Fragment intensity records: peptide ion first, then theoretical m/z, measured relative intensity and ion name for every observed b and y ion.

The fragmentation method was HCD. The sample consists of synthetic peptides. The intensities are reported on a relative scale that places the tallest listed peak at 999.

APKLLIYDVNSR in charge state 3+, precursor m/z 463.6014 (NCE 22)
169.097 25 b2
175.119 13 y1
238.135 64 y4²⁺
262.151 60 y2
262.184 19 b5²⁺
295.648 43 y5²⁺
297.192 15 b3
318.726 79 b6²⁺
376.194 482 y3
377.180 415 y6²⁺
400.257 58 b7²⁺
410.276 38 b4
433.722 34 y7²⁺
457.771 234 b8²⁺
475.262 466 y4
507.305 26 b9²⁺
523.360 550 b5
564.327 5 b10²⁺
590.289 999 y5
610.854 76 y10²⁺
636.444 787 b6
659.380 111 y11²⁺
753.353 619 y6
799.508 61 b7
866.437 21 y7
914.535 149 b8
979.521 6 y8
1013.603 6 b9

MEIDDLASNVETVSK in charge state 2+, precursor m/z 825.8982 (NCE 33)
147.113 64 y1
234.145 243 y2
261.090 999 b2
333.213 102 y3
374.174 52 b3
434.261 233 y4
489.201 77 b4
563.304 196 y5
604.228 126 b5
639.315 11 y12²⁺
662.372 92 y6
717.312 25 b6
776.415 119 y7
863.447 409 y8
934.484 502 y9
1047.568 149 y10
1162.595 141 y11
1277.622 280 y12
1390.706 114 y13

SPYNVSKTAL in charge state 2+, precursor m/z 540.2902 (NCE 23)
132.102 350 y1
185.092 350 b2
203.139 223 y2
304.187 118 y3
348.155 303 b3
388.701 16 b7²⁺
432.282 154 y4
439.224 171 b8²⁺
448.248 399 y8²⁺
462.198 360 b4
474.743 706 b9²⁺
496.774 844 y9²⁺
519.314 999 y5
561.267 599 b5
618.382 483 y6
648.299 120 b6
732.425 639 y7
776.394 210 b7
877.441 266 b8
895.488 541 y8
948.479 360 b9
992.541 12 y9